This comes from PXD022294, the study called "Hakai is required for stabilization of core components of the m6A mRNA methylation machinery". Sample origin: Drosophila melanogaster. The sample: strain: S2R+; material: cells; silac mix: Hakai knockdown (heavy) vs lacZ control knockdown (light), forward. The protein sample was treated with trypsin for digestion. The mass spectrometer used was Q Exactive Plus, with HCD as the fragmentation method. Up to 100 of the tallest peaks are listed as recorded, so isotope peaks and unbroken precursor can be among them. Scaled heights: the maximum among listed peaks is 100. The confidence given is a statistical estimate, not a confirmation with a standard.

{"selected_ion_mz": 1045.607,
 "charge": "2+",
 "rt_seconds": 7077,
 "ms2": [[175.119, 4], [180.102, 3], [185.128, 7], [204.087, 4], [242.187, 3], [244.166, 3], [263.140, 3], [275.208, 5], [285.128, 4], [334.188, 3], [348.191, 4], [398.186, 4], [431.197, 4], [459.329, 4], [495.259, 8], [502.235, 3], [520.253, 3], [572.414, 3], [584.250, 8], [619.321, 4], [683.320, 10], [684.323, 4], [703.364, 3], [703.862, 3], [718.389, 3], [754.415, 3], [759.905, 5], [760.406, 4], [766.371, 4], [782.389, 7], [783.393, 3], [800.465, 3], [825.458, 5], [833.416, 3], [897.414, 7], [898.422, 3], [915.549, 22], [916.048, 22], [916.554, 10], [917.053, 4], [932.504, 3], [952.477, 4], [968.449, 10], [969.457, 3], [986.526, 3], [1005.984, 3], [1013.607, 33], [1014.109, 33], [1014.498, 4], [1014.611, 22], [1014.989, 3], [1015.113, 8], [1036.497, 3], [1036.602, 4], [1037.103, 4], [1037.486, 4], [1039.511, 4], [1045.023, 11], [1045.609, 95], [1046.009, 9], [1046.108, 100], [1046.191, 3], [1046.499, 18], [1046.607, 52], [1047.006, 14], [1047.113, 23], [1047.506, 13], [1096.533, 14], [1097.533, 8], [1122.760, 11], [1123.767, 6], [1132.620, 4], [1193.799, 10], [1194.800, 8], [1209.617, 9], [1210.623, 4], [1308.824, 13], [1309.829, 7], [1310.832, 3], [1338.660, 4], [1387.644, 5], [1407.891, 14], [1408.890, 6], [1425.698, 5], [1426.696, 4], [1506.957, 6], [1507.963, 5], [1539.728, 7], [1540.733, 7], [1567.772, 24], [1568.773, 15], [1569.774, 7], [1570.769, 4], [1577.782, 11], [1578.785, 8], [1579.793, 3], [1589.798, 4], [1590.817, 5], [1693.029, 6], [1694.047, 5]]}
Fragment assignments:
ion	m/z
y2	275.208
b3-CH4SO	334.188
b3	398.186
y4	459.329
b5-CH4SO	520.253
y5	572.414
b5	584.250
b6-CH4SO	619.321
b6	683.320
b6 M+1	684.323
b13++	703.364
b13++ M+1	703.862
b7-CH4SO	718.389
b14++	759.905
b14++ M+1	760.406
b7	782.389
b7 M+1	783.393
b8-CH4SO	833.416
b8	897.414
b8 M+1	898.422
y17++	915.549
y17++ M+1	916.048
y17++ M+2	916.554
y17++ M+3	917.053
b9	968.449
b9 M+1	969.457
prec-CH4SO++	1013.607
prec-CH4SO++ M+1	1014.109
prec-CH4SO++ M+2	1014.611
prec-CH4SO++ M+3	1015.113
prec-H2O++	1036.602
prec-H2O++ M+1	1037.103
prec++	1045.609
prec++ M+1	1046.108
prec++ M+2	1046.607
prec++ M+3	1047.113
y10	1122.760
y10 M+1	1123.767
y11	1193.799
y11 M+1	1194.800
y12	1308.824
y12 M+1	1309.829
y12 M+2	1310.832
y13	1407.891
y13 M+1	1408.890
y14	1506.957
y14 M+1	1507.963
y16	1693.029
y16 M+1	1694.047
Ranking:
* IM(ox)HGEVVDAPVLQILAIKK	high, 99%
Monoisotopic mass: 2089.1969 Da
Matched intensity: 67%
From protein: Replication protein A 70 kDa DNA-binding subunit (RPA1, Q24492)
Neutral mass: 2089.199 Da